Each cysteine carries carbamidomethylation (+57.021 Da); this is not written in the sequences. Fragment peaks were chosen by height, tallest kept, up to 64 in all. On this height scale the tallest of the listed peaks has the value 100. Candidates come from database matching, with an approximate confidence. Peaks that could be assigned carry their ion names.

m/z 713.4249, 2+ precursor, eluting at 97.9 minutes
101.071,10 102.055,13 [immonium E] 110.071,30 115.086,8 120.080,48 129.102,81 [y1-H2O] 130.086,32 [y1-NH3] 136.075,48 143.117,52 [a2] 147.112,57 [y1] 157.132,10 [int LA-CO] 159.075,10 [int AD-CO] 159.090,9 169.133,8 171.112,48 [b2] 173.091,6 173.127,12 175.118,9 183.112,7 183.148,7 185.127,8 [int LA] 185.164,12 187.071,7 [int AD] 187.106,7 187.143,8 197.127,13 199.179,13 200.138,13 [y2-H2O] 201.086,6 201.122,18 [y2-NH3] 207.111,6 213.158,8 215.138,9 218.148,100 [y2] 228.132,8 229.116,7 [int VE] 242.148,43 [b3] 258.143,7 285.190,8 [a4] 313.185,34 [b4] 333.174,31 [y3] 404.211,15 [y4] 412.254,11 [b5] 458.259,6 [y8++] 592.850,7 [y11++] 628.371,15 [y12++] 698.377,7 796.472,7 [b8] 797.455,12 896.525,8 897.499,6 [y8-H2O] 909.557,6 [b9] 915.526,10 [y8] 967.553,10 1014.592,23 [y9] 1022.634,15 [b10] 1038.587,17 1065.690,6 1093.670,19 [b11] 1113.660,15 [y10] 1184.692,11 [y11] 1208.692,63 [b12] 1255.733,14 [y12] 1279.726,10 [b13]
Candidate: AVAAVVERLLADAK
Confidence: 0.99
Formula: C63H112N18O19; Calculated monoisotopic mass: 1424.8351 Da; Bonds covered: 11 of 13; Residues the ladder does not order: A1-V2, E7-R8

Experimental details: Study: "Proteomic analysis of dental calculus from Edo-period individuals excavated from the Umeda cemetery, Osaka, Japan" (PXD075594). Sample details: organism: Homo sapiens; material: dental calculus (archaeological). The proteins were cleaved with trypsin. The measurements used Q Exactive Plus as the mass spectrometer and HCD for fragmentation.